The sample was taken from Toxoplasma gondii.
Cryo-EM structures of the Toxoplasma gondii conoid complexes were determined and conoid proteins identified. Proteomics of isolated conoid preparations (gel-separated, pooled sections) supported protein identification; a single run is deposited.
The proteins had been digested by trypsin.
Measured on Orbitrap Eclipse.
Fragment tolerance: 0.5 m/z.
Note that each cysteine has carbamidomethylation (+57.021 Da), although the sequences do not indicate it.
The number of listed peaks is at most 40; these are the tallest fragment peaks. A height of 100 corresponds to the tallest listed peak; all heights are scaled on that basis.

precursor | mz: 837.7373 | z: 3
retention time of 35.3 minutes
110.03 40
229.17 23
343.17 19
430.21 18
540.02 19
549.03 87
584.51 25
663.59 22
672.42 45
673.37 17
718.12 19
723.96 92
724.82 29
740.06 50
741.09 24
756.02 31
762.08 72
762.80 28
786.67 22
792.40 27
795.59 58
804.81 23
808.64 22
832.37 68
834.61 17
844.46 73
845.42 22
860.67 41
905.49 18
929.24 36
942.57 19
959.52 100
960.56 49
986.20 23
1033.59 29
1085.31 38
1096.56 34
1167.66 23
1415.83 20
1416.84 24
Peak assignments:
- 430.21: y4
- 672.42: y7
- 844.46: y9
- 959.52: y10
- 1096.56: y11
- 549.03: y11²⁺
- 1167.66: y12
- 584.51: y12²⁺
- 740.06: y15²⁺
- 860.67: y17²⁺
- 929.24: y18²⁺
- 986.20: y19²⁺
- 1085.31: y21²⁺
- 723.96: y21³⁺
- 762.08: y22³⁺
- 804.81: y23³⁺
- 229.17: b2
- 343.17: b3
- 792.40: b7
- 905.49: b8
- 1033.59: b9
- 1415.83: b13
- 834.61: b15²⁺
- 110.03: Imm-H
- 673.37: y7 M+1
- 845.42: y9 M+1
- 960.56: y10 M+1
Leading candidate: VENPTNHIQPTLAHN(deam)GDAGNPASR, probability 95%
Formula: C104H163N35O38 | Precursor error: +0.1 ppm | Share of listed intensity explained: 73% | Precursor neutral mass: 2510.190 Da | Order not fixed by the main ion series: P4-T5, P10-L12, G16-D17, A18-N20, P21-R24